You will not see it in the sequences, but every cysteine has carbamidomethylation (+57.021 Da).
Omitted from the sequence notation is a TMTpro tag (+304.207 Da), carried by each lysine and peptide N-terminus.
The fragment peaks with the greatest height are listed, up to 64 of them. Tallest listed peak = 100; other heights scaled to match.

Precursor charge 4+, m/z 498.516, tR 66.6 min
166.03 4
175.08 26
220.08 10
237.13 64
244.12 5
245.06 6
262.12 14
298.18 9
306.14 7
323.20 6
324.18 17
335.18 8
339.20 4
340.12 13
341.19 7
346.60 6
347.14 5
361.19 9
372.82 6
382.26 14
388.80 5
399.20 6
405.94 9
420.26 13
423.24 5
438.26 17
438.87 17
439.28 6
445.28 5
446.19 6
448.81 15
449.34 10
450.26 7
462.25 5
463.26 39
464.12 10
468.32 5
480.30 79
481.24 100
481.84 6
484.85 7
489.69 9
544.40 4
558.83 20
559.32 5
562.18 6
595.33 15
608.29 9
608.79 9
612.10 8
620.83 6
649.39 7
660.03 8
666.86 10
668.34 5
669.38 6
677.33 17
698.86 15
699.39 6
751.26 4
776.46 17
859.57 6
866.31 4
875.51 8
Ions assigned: 175.08 [y1]; 298.18 [y5^2]; 335.18 [y9^3]; 361.19 [y3]; 405.94 [y11^3]; 463.26 [a1]; 480.30 [y4-H2O]; 558.83 [y10^2]; 595.33 [y5]; 608.29 [y11^2]; 620.83 [b8^2]; 677.33 [b3]; 698.86 [b10^2]; 776.46 [b4]; 875.51 [b5]
Matches:
1. WGEVVLHDGVPHGER (confidence 99%)
Explained intensity: 35%
Backbone bonds with an ion: 8 of 14
Residues the ladder does not order: W1-E3, H7-D8, G9-V10, P11-H12, G13-E14

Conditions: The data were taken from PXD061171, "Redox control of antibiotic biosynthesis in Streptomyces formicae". The sample derives from Streptomyces formicae. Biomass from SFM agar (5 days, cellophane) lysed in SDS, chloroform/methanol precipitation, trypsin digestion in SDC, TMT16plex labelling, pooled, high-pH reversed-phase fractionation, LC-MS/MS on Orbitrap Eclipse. Experimental condition: material: whole-cell biomass; medium: SFM agar; time: 5 days growth. Enzyme: trypsin. Acquisition details: instrument Orbitrap Eclipse, fragmentation CID. Fragment masses are of low resolution, good to about 0.5 m/z.